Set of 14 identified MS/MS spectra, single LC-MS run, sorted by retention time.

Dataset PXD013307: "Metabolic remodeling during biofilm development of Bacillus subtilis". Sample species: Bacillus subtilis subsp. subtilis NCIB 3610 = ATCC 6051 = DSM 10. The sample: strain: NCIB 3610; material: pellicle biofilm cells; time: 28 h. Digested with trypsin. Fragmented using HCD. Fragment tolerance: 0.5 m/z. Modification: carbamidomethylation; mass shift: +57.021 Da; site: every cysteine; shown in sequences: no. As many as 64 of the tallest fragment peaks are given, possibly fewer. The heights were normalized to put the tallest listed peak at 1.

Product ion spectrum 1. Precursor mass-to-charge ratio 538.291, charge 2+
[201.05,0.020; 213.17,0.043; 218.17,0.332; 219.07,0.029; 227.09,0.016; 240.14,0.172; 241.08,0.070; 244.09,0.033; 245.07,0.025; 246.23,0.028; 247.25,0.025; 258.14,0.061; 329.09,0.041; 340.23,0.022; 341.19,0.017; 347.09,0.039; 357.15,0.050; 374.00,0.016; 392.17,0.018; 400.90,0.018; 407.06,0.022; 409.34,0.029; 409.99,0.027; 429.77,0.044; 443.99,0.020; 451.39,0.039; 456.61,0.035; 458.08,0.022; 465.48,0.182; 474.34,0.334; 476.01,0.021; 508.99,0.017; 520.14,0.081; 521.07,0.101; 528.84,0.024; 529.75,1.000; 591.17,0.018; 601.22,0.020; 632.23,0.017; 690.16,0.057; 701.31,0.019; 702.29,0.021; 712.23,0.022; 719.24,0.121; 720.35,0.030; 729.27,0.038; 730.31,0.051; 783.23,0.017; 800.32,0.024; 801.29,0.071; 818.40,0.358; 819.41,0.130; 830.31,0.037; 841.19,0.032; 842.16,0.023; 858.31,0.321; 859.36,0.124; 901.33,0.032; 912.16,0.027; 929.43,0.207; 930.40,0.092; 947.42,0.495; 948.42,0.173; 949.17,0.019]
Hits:
- KEVSREEAK - 99%
Elemental formula: C44H78N14O17 | Cleavages seen: 6 of 8 | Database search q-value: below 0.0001 | Residues the ladder does not order: S4-E6
Peak labels: 947.42 -> y8; 818.40 -> y7; 474.34 -> y8++; 218.17 -> y2; 858.31 -> b7; 929.43 -> b8; 465.48 -> b8++ or y8-H2O++; 948.42 -> y8 isotope; 240.14 -> b2-H2O; 819.41 -> y7 isotope; 859.36 -> b7 isotope; 719.24 -> y6; 801.29 -> y7-NH3; 258.14 -> b2; 357.15 -> b3; 347.09 -> y3; 729.27 -> b6; 720.35 -> y6 isotope; 800.32 -> y7-H2O; 340.23 -> b3-NH3; 712.23 -> b6-NH3; 458.08 -> y4-H2O; 702.29 -> y6-NH3

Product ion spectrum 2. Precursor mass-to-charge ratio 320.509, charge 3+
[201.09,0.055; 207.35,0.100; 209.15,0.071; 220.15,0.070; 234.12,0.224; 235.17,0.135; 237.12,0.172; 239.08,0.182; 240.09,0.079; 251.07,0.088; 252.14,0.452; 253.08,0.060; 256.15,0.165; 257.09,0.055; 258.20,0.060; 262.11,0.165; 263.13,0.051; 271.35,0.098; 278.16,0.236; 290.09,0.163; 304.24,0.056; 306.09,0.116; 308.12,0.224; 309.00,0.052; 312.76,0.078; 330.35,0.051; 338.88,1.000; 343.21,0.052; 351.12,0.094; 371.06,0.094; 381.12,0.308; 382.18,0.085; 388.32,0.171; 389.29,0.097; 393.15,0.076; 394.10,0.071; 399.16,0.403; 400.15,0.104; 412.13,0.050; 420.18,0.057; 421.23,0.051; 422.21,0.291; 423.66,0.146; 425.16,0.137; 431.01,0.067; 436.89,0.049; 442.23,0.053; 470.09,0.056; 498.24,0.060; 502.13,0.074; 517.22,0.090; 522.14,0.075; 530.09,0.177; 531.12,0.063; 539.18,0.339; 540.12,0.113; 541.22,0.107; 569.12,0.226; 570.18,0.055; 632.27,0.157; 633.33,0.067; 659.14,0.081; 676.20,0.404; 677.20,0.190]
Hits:
- IAVHNFMK - 99%
Elemental formula: C44H70N12O10S | Cleavages seen: 6 of 7 | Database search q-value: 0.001 | Residues the ladder does not order: M7-K8
Peak labels: 338.88 -> y5++; 676.20 -> y5; 539.18 -> y4; 278.16 -> y2; 677.20 -> y5 isotope; 388.32 -> y6++; 256.15 -> a3; 423.66 -> y7++; 425.16 -> y3; 540.12 -> y4 isotope

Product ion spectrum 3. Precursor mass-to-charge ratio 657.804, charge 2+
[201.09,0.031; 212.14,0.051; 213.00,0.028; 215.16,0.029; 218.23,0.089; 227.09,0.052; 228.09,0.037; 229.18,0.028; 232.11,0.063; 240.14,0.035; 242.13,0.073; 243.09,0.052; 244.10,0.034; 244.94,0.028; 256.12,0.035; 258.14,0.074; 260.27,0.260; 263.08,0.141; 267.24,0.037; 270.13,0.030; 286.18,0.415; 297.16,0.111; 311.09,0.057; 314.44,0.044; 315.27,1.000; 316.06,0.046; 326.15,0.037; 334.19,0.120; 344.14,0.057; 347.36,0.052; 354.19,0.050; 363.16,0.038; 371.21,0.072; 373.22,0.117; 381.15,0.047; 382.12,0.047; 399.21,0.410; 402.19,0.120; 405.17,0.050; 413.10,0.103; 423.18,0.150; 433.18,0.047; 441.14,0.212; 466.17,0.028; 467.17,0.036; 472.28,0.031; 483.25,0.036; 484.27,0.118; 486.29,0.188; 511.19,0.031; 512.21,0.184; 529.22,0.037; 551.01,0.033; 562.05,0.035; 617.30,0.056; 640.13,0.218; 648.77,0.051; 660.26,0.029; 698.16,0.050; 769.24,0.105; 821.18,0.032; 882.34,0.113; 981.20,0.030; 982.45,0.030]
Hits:
- M[+15.9949]DAVLAYSTDGR - 90%
Elemental formula: C54H87N15O21S | Cleavages seen: 6 of 11 | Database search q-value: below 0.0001 | Residues the ladder does not order: M1-D2, Y7-D10, G11-R12
Peak labels: 263.08 -> b2; 334.19 -> b3; 882.34 -> y8; 769.24 -> y7; 232.11 -> y2; 617.30 -> b6; 405.17 -> a4; 698.16 -> y6; 433.18 -> b4; 215.16 -> y2-NH3

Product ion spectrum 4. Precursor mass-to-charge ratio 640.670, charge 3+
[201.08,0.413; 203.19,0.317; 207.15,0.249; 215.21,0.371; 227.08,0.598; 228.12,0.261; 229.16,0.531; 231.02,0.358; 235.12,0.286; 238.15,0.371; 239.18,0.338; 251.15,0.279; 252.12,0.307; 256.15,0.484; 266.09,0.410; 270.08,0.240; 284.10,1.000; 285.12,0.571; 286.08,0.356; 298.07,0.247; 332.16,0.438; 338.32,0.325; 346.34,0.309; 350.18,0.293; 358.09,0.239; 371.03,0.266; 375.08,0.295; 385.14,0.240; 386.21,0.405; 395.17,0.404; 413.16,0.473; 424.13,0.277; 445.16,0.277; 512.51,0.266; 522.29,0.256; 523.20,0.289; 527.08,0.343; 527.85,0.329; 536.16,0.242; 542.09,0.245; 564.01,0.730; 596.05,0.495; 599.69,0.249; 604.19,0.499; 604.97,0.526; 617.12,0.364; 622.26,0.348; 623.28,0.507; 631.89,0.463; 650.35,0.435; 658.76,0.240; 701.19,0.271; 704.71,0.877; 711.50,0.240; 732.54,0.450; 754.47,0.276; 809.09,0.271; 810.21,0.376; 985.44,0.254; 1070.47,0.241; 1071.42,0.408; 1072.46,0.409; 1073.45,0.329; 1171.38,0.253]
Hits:
- TEPEFAIGQTAHLIQHK - 90%
Elemental formula: C86H134N24O26 | Cleavages seen: 5 of 16 | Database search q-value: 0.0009 | Residues the ladder does not order: T1-E2, P3-E4, I7-Q15, H16-K17
Peak labels: 284.10 -> y2; 623.28 -> y11++; 604.19 -> b5; 732.54 -> y13++; 266.09 -> y2-H2O; 231.02 -> b2; 203.19 -> a2; 658.76 -> y12++

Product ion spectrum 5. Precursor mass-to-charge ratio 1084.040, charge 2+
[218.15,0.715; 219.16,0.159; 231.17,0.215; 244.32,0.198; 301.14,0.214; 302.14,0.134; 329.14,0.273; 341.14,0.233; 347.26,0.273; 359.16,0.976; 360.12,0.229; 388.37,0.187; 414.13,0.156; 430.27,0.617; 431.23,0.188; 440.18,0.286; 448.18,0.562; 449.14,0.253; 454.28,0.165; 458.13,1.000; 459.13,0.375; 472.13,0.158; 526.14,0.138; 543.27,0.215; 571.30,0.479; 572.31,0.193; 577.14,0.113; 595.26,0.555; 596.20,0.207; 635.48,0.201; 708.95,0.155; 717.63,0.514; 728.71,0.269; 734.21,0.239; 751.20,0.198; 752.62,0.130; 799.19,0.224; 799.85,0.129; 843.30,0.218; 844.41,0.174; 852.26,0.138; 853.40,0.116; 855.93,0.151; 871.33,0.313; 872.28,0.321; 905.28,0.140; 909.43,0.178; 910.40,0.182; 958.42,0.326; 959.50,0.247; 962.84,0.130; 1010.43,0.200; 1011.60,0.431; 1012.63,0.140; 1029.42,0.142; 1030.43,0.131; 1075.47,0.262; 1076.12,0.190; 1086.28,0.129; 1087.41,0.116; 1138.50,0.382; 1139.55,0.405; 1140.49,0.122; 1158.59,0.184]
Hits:
- SGVDVIYHSAGATGTGVFTEAK - 99%
Elemental formula: C95H147N25O33 | Cleavages seen: 14 of 21 | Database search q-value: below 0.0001 | Residues the ladder does not order: S1-D4, G11-A12, T15-V17, A21-K22
Peak labels: 458.13 -> b5; 359.16 -> b4; 218.15 -> y2; 448.18 -> y4; 595.26 -> y5; 717.63 -> y15++; 571.30 -> b6; 1139.55 -> b12-H2O; 1138.50 -> y12; 459.13 -> b5 isotope; 958.42 -> b9; 871.33 -> b8; 440.18 -> b5-H2O; 347.26 -> y3; 329.14 -> y3-H2O; 959.50 -> b9 isotope; 341.14 -> b4-H2O; 360.12 -> b4 isotope; 843.30 -> a8; 543.27 -> a6; 596.20 -> y5 isotope; 1010.43 -> y10; 572.31 -> b6 isotope; 909.43 -> y9; 1029.42 -> b10; 852.26 -> y8; 1140.49 -> b12-H2O isotope

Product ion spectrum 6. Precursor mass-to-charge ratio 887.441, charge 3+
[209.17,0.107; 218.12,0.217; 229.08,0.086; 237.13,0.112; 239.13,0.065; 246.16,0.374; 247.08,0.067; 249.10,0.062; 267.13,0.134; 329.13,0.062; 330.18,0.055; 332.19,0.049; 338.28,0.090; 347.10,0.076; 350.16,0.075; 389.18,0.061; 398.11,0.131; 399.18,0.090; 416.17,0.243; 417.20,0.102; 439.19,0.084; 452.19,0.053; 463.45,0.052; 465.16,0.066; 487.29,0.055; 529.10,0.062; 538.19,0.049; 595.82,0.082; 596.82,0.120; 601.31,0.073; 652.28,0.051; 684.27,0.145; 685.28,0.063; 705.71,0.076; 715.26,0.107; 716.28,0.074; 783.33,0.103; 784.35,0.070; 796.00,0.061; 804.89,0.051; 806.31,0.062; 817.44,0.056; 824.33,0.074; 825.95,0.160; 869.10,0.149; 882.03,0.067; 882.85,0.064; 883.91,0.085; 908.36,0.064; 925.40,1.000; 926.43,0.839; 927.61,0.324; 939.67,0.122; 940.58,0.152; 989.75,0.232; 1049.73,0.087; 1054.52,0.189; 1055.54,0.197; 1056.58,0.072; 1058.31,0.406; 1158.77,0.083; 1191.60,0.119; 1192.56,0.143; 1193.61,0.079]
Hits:
- NMTSIHVIDCIGQHEPINNAGIAR - 98%
Elemental formula: C111H182N36O36S2 | Cleavages seen: 11 of 23 | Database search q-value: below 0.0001 | Residues the ladder does not order: N1-T3, S4-H6, I8-Q13, P16-I17, G21-I22, A23-R24
Peak labels: 925.40 -> y9; 246.16 -> y2; 416.17 -> y4; 218.12 -> a2; 1054.52 -> y10; 684.27 -> b6; 398.11 -> y4-H2O; 939.67 -> y17++; 1191.60 -> y11; 715.26 -> y7; 783.33 -> b7; 229.08 -> y2-NH3 or b2-NH3; 347.10 -> b3; 601.31 -> y6; 685.28 -> b6 isotope; 329.13 -> b3-H2O; 487.29 -> y5

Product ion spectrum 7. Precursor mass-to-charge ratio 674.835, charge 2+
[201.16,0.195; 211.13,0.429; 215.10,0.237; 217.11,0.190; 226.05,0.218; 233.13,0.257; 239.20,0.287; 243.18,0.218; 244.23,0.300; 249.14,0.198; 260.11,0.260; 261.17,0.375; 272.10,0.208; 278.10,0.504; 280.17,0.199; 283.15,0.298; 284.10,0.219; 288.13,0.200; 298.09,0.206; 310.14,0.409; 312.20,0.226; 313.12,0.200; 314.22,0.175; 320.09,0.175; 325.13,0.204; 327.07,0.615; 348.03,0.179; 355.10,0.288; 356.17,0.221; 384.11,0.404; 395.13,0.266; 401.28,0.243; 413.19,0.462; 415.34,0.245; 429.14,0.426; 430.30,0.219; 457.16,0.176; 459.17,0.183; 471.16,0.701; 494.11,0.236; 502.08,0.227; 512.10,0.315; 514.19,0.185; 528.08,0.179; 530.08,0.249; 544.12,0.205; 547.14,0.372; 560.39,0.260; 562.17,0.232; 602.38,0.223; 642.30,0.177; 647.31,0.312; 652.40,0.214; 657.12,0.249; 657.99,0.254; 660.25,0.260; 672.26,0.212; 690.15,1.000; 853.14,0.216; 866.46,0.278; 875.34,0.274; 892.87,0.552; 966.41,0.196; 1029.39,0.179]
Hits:
- [-17.0265]-QVDSFEADLTIK - 90%
Elemental formula: C60H93N13O22 | Cleavages seen: 7 of 11 | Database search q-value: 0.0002 | Residues the ladder does not order: Q1-V2, A7-D8, L9-T10, I11-K12
Peak labels: 413.19 -> b4; 211.13 -> b2; 512.10 -> y9++; 875.34 -> b8; 395.13 -> b4-H2O; 260.11 -> y2; 660.25 -> y6; 560.39 -> b5; 243.18 -> y2-NH3; 672.26 -> b6-NH3; 298.09 -> a3

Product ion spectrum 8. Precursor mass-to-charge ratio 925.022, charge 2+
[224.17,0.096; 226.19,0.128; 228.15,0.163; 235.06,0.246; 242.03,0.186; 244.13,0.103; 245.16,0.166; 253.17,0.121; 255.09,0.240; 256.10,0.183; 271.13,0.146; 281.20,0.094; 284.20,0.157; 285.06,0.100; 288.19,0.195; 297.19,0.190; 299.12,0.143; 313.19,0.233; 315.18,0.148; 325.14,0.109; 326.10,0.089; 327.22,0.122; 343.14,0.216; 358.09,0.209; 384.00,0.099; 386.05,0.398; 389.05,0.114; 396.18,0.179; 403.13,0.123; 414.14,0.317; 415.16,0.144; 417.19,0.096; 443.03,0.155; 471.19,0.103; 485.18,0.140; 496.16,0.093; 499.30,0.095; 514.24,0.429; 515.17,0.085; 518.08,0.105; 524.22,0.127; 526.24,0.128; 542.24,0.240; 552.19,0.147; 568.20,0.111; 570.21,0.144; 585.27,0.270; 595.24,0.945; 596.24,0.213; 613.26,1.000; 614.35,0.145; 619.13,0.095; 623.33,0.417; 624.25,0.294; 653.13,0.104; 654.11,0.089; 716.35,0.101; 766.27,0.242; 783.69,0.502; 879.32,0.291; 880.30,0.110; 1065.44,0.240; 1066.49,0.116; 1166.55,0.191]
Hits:
- AKADKVPFIIFTASGGAR - 99%
Elemental formula: C85H137N23O23 | Cleavages seen: 9 of 17 | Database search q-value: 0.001 | Residues the ladder does not order: A1-A3, F8-I9, A13-R18
Peak labels: 613.26 -> b6; 595.24 -> b6-H2O; 514.24 -> b5; 386.05 -> b4; 879.32 -> y9; 585.27 -> a6; 766.27 -> y8; 358.09 -> a4; 271.13 -> b3; 614.35 -> b6 isotope; 570.21 -> y11++; 253.17 -> b3-H2O; 880.30 -> y9 isotope; 518.08 -> y6; 619.13 -> y7; 496.16 -> b5-H2O; 515.17 -> b5 isotope

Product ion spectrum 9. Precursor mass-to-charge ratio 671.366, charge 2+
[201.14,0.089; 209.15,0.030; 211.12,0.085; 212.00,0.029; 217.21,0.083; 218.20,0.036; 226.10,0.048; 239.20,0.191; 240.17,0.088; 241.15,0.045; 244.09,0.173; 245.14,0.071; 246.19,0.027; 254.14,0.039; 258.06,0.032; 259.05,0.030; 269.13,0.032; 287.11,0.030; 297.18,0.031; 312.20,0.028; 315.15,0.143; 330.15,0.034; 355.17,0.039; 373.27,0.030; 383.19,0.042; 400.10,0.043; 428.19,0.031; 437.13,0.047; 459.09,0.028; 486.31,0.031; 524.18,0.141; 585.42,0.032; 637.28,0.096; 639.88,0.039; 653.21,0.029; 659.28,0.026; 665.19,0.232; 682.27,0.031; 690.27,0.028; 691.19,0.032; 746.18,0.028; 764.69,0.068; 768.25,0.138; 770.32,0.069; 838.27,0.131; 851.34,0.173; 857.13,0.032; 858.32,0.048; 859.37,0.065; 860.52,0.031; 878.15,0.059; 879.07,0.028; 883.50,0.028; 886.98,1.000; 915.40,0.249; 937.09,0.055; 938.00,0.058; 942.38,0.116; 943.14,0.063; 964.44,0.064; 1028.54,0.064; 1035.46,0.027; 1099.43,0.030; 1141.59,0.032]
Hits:
- SLEEIGQVLEPK - 90%
Elemental formula: C59H100N14O21 | Cleavages seen: 8 of 11 | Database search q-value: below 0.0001 | Residues the ladder does not order: S1-L2, G6-Q7, P11-K12
Peak labels: 244.09 -> y2; 838.27 -> b8-H2O; 201.14 -> b2; 770.32 -> y7; 226.10 -> y2-H2O; 355.17 -> y3-H2O; 330.15 -> b3; 585.42 -> y5; 1141.59 -> y10; 486.31 -> y4; 373.27 -> y3; 459.09 -> b4; 883.50 -> y8; 312.20 -> b3-H2O

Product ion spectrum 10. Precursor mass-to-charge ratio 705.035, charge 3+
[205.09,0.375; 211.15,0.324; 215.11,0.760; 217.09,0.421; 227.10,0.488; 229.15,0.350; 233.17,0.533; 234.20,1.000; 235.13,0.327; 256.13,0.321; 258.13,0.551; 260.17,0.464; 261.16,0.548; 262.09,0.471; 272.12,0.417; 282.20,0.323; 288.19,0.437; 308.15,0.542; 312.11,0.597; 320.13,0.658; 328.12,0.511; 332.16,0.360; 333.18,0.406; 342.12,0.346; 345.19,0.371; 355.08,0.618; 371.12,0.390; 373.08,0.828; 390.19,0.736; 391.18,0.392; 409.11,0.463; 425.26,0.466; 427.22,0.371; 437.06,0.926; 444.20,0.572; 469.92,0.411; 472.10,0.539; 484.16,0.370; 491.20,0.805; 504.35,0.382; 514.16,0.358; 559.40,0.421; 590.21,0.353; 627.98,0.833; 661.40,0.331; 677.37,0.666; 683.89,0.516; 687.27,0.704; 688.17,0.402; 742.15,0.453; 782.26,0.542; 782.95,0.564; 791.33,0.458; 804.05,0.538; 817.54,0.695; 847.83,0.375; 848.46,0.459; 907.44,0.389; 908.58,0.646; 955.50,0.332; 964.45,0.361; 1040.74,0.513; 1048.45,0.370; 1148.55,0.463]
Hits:
- GM[+15.9949]DVLVEVHDASTLEQILK - 99%
Elemental formula: C91H153N23O32S | Cleavages seen: 8 of 18 | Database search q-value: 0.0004 | Residues the ladder does not order: G1-M2, V6-E7, D10-I17, L18-K19
Peak labels: 627.98 -> y11++; 677.37 -> y12++; 320.13 -> b3; 260.17 -> y2; 848.46 -> y15++; 791.33 -> y14++; 559.40 -> y10++; 205.09 -> b2; 955.50 -> y17++

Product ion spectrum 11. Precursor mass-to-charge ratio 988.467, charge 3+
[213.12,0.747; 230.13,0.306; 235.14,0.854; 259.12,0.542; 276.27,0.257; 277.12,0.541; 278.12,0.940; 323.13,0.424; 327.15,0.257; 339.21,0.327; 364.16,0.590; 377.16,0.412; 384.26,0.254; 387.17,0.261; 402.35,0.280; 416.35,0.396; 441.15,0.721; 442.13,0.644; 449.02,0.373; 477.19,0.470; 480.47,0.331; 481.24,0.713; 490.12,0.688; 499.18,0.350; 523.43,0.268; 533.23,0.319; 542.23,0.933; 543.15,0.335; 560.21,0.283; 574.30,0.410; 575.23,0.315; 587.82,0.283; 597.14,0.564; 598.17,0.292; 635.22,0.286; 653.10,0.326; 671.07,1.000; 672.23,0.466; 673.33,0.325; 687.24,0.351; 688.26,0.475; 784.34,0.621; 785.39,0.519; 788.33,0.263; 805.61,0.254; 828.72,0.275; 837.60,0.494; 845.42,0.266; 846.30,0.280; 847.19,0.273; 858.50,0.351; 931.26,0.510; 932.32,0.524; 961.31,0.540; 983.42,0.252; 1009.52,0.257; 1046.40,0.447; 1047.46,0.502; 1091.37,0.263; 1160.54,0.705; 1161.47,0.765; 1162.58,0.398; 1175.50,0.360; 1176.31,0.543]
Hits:
- EM[+15.9949]KPLPHEITGPDNDLNDFIETYMK - 99%
Elemental formula: C130H199N31O44S2 | Cleavages seen: 10 of 24 | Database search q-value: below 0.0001 | Residues the ladder does not order: E1-M2, K3-I9, T10-N14, D18-F19, I20-E21, M24-K25
Peak labels: 278.12 -> y2; 542.23 -> y4; 441.15 -> y3; 1160.54 -> y9; 784.34 -> y6; 277.12 -> b2; 1046.40 -> y8; 377.16 -> a3; 1175.50 -> y20++ or b10-NH3; 543.15 -> y4 isotope; 846.30 -> b15++; 1091.37 -> b9; 788.33 -> b14++; 387.17 -> b3-H2O

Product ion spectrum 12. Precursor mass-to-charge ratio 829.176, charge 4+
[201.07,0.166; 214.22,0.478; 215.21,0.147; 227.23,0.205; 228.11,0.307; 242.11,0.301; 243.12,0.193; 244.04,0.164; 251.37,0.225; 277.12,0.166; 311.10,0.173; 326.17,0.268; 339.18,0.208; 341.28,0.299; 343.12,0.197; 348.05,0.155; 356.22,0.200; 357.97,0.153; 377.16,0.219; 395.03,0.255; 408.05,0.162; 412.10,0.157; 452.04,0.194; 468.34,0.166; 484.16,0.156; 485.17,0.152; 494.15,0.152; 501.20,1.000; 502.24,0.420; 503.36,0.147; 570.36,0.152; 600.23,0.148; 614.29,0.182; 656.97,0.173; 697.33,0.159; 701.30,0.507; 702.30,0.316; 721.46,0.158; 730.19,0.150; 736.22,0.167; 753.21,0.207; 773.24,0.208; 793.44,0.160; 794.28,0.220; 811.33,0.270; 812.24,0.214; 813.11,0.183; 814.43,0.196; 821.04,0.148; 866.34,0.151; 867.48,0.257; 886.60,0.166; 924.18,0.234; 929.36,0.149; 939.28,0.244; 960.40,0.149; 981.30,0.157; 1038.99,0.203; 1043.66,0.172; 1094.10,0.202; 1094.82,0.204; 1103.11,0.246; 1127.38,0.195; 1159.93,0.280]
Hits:
- QLTSVQGGLLIQDLDM[+15.9949]HGFDDAEISIPTKR - 99%
Elemental formula: C143H233N39O49S | Cleavages seen: 9 of 29 | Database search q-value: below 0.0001 | Residues the ladder does not order: Q1-L2, S4-Q6, G7-L10, I11-M16, H17-E23, P27-R30
Peak labels: 501.20 -> y4; 701.30 -> y6; 214.22 -> a2; 502.24 -> y4 isotope; 242.11 -> b2; 326.17 -> b3-NH3; 773.24 -> y20+++; 753.21 -> b8-H2O; 343.12 -> b3; 814.43 -> y7; 614.29 -> y5; 886.60 -> y24+++; 793.44 -> y14++; 697.33 -> b7-NH3; 412.10 -> b4-H2O; 484.16 -> y4-NH3; 866.34 -> b9-H2O

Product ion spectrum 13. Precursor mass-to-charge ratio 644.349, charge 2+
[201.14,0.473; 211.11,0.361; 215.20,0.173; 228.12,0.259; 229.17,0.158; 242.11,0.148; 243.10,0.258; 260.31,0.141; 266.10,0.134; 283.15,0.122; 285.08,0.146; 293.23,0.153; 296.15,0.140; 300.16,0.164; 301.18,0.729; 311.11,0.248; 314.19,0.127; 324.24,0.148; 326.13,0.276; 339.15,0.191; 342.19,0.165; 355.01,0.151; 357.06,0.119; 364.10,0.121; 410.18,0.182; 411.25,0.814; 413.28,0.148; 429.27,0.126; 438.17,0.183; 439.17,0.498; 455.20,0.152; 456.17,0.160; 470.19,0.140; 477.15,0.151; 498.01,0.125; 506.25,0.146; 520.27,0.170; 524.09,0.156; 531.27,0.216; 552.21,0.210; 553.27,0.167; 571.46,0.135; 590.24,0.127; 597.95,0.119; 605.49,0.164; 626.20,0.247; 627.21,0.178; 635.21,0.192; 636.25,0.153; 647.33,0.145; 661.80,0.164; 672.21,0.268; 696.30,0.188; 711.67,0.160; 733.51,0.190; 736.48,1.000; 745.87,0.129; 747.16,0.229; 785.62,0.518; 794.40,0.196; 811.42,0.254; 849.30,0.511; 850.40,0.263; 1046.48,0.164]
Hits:
- [-17.0265]-QVDIITDM[+15.9949]LIK - 99%
Elemental formula: C57H98N12O19S | Cleavages seen: 5 of 10 | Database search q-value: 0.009 | Residues the ladder does not order: Q1-V2, T6-D7, M8-K11
Peak labels: 736.48 -> y6; 411.25 -> a4; 849.30 -> y7; 439.17 -> b4; 211.11 -> b2; 326.13 -> b3; 850.40 -> y7 isotope; 243.10 -> y2-NH3; 552.21 -> b5; 520.27 -> y4; 242.11 -> y2-H2O

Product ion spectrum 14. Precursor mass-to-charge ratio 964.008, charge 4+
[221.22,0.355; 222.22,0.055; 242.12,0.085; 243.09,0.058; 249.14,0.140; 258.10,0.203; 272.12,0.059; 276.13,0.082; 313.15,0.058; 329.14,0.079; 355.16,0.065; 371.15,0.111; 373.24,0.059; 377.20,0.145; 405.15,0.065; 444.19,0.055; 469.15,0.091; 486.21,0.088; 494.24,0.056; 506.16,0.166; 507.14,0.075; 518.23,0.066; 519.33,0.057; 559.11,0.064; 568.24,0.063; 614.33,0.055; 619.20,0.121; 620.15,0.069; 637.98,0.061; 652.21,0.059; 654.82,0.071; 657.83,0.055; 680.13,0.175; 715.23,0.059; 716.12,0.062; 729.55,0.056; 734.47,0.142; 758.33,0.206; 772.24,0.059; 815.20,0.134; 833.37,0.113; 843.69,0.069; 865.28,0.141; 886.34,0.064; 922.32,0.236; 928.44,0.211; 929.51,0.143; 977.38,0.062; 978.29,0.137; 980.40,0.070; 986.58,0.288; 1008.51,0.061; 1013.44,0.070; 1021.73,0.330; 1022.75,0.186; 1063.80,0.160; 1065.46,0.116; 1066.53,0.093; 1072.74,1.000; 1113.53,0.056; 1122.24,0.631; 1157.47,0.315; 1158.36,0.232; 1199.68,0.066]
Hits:
- TFQELDVFGMSAITAVTAQNTLGVHGVHPLTVETLR - 98%
Elemental formula: C171H274N46O53S | Cleavages seen: 15 of 35 | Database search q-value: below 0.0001 | Residues the ladder does not order: T1-F2, G9-T14, A15-T17, A18-N20, T21-G23, H25-V27, P29-V32, E33-R36
Peak labels: 221.22 -> a2; 1021.73 -> y19++; 1157.47 -> y22++; 928.44 -> y8; 680.13 -> y12++; 506.16 -> b4; 377.20 -> b3; 929.51 -> y8 isotope; 734.47 -> b6; 865.28 -> y16++; 249.14 -> b2; 619.20 -> b5; 1065.46 -> y9; 833.37 -> b7; 371.15 -> y3-H2O; 1066.53 -> y9 isotope; 507.14 -> b4 isotope; 980.40 -> b8; 518.23 -> y4; 729.55 -> y13++